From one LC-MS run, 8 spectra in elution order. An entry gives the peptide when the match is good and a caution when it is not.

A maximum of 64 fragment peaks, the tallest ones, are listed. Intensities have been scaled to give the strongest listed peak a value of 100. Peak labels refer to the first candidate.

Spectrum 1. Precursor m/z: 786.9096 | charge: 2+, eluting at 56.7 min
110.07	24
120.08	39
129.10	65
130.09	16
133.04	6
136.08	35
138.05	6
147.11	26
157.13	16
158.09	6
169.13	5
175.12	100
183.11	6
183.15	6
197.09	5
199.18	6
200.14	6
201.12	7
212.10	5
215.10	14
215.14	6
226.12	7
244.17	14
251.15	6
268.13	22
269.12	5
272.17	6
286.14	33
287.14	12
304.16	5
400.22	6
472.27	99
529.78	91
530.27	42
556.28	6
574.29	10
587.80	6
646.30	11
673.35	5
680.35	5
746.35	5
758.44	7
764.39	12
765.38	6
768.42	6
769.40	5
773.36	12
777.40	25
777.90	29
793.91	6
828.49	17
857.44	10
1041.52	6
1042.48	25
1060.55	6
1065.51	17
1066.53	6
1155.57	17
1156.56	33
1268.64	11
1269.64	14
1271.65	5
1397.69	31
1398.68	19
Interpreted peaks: no assignments
Peptide: unassigned

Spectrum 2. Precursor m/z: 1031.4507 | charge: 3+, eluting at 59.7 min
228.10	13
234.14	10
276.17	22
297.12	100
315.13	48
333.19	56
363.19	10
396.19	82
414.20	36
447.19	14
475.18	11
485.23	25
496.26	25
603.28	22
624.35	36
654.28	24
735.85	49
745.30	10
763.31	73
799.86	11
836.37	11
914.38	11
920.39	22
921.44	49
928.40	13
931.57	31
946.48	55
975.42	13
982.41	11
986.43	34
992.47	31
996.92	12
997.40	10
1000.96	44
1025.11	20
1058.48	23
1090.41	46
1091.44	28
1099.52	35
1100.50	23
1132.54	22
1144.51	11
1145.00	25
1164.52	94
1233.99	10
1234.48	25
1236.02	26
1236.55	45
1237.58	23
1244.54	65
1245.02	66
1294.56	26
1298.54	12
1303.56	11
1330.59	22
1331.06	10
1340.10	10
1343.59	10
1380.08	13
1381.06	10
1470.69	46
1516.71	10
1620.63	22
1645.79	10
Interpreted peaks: no assignments
Peptide: not identified

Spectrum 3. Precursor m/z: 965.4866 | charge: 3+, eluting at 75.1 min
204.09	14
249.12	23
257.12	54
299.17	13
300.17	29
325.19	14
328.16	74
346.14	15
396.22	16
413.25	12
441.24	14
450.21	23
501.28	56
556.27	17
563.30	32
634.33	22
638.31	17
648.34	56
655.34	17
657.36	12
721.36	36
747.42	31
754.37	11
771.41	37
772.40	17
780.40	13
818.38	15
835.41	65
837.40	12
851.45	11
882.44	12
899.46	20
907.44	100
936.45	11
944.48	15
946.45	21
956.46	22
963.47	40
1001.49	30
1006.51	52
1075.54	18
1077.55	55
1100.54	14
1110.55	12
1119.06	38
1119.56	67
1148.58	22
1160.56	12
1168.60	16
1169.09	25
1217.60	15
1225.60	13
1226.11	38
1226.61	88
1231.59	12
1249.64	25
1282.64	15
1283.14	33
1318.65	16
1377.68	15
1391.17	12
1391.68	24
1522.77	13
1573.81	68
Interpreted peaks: no assignments
Peptide: no reliable match

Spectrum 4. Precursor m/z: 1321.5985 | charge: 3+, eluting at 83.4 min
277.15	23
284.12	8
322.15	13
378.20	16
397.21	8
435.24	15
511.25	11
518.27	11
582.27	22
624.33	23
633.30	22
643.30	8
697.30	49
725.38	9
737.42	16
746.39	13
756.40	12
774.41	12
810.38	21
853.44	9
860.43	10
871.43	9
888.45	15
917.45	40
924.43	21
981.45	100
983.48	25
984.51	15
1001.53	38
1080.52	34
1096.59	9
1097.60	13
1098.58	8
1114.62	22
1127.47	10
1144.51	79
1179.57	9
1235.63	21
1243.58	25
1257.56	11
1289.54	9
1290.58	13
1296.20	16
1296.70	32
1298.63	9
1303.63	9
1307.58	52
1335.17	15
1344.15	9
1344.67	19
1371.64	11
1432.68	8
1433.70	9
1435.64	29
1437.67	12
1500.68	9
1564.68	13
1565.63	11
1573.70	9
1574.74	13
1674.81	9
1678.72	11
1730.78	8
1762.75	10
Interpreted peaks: no assignments
Peptide: no confident match

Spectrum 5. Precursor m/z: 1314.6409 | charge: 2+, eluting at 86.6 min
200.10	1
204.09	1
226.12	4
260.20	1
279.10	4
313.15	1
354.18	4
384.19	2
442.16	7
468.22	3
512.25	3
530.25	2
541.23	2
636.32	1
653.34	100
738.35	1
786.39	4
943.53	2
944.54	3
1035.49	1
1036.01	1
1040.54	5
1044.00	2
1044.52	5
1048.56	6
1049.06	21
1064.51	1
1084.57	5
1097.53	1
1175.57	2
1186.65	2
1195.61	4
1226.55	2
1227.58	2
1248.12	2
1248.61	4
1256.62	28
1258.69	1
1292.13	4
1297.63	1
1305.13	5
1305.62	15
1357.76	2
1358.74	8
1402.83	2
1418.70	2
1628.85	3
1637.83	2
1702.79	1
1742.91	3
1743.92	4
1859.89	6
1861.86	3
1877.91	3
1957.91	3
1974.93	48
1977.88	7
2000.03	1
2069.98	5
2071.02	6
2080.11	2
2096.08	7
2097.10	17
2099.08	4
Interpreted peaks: no assignments
Peptide: unidentified

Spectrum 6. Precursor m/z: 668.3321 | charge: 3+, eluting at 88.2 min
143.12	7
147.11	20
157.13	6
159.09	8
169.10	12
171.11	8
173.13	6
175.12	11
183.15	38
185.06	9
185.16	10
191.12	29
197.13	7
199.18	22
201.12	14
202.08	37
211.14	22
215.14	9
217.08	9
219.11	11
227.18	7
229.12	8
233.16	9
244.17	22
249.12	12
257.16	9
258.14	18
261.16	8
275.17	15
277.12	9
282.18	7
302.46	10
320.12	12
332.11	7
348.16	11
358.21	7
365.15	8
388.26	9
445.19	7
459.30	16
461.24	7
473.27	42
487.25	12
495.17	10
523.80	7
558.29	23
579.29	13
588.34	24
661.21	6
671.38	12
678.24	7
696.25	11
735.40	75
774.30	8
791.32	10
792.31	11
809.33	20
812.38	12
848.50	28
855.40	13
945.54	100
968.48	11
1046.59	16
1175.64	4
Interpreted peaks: no assignments
Peptide: unidentified

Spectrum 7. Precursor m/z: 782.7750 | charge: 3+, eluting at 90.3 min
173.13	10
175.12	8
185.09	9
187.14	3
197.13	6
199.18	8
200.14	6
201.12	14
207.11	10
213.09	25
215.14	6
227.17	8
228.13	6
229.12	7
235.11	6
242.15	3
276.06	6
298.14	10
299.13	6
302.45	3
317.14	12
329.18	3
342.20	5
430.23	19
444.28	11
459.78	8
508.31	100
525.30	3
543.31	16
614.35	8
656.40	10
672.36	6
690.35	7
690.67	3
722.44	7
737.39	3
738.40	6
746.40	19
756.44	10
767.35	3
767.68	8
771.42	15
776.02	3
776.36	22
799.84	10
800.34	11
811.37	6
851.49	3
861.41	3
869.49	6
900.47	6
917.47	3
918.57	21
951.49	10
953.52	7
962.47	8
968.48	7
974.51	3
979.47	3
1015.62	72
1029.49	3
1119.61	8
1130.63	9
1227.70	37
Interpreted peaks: no assignments
Peptide: not identified
Part of the spectrum fits: TSQIILDLSFPDPPVTFTLIK, 3+, precursor 782.44. Ions: b3 317.14; b4 430.23; b5 543.31; b6 656.40; b7 771.42; y8 918.57; y9 1015.62; y11 1227.70

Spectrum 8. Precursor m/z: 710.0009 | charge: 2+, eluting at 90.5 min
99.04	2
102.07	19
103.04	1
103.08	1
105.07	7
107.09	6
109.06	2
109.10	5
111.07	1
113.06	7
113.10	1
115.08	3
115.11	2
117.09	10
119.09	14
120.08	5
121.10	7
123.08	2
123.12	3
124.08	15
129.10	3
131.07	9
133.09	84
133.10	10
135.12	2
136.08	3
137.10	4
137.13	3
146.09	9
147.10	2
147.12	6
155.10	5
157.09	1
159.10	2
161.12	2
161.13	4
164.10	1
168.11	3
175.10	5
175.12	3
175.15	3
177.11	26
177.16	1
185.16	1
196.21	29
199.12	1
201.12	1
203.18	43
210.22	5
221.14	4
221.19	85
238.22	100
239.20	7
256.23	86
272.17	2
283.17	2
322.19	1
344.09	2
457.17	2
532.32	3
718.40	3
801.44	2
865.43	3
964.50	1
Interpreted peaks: no assignments
Peptide: no reliable match

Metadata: This one is from Nasonia vitripennis. Enzymatic digestion was performed using trypsin. The instrument was Q Exactive HF.